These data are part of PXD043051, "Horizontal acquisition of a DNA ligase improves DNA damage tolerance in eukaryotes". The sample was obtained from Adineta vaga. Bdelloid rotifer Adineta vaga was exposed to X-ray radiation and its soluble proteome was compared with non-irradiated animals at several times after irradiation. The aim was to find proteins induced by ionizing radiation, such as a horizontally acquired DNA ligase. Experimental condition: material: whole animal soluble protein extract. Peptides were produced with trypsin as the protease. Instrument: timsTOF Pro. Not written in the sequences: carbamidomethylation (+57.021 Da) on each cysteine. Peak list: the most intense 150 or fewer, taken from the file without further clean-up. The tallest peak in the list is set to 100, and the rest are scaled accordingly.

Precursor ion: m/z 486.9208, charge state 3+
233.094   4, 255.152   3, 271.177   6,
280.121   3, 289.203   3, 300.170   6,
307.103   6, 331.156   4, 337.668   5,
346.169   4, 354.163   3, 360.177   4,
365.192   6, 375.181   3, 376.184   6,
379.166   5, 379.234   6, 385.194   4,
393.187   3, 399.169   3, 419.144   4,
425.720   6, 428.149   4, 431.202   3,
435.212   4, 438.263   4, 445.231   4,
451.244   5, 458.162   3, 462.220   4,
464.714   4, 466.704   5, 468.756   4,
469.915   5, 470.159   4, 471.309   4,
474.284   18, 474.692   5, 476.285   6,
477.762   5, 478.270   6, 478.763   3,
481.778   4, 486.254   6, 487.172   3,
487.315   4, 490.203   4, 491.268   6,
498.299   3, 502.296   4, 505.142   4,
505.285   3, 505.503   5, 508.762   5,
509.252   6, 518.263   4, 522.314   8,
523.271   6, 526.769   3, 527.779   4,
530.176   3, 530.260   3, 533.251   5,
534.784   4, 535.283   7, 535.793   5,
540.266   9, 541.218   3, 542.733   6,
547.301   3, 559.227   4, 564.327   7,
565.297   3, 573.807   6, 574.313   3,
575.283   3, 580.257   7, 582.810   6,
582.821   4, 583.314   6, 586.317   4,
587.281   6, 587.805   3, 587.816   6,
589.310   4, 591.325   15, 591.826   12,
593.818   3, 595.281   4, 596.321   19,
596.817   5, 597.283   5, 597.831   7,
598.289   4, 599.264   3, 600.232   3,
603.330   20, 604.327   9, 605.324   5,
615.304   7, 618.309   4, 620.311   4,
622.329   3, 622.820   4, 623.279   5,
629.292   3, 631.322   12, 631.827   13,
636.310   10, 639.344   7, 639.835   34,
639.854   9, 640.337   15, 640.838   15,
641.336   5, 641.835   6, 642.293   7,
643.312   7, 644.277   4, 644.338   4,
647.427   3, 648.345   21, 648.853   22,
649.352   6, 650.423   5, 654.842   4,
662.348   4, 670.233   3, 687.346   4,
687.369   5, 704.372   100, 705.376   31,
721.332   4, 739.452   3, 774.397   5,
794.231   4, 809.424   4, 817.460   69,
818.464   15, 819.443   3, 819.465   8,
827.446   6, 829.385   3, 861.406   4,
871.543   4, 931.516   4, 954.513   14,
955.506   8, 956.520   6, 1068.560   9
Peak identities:
m/z 704.372: y5+
m/z 817.460: y6+
m/z 639.835: y10-NH3++
m/z 705.376: y5+ M+1
m/z 648.853: y10++ M+1
m/z 648.345: y10++
m/z 603.330: y4+
m/z 474.284: y3+
m/z 591.325: y9++
m/z 640.337: y10-NH3++ M+1
m/z 818.464: y6+ M+1
m/z 640.838: y10-NH3++ M+2
m/z 954.513: y7+
m/z 591.826: y9++ M+1
m/z 1068.560: y8+
m/z 819.465: y6+ M+2
m/z 639.344: y10-H2O++
m/z 642.293: b5+
m/z 300.170: internal-WL
m/z 582.810: y9-NH3++
m/z 583.314: y9-NH3++ M+1
m/z 649.352: y10++ M+2
m/z 271.177: y2-NH3+
m/z 365.192: internal-LNH
m/z 641.336: y10-NH3++ M+3
m/z 477.762: y7++
m/z 687.346: y5-NH3+
m/z 534.784: y8++
m/z 468.756: y7-H2O++
m/z 530.260: internal-LTEW
Call: YNLNHLTEWLR
Certainty: 0.99
Formula: C67H99N19O18
Error: -0.7 ppm
Share of listed intensity explained: 46%
Bonds covered: 8 of 10
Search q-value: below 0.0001